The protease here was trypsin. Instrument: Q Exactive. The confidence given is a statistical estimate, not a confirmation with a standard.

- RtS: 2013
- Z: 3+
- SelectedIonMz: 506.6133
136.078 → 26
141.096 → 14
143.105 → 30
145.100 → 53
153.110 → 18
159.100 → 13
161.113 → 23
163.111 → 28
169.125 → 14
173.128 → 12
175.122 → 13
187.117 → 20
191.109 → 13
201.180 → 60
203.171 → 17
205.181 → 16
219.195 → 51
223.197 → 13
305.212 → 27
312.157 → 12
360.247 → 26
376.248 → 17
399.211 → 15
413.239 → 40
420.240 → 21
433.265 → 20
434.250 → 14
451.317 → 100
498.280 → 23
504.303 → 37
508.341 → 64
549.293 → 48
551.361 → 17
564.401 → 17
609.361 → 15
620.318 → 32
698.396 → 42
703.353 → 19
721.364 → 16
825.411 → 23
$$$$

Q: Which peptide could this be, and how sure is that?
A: (itraq8)-EDATVSIVHSR [0.99]

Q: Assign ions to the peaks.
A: y1 (175.12) | cleaved tag (305.21) | y3 (399.21) | b1 (434.25) | y4 (498.28) | b2 (549.29) | b3 (620.32) | y6 (698.40) | b4-H2O (703.35) | b4 (721.36)

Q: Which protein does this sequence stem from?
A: Putative methylenetetrahydrofolate dehydrogenase (NADP(+)), Methenyltetrahydrofolate cyclohydrolase (Lalb_Chr04g0256731, A0A6A4QPV7, Lupinus albus), residues 254 to 264; the same sequence is also encoded elsewhere (other genes: 2).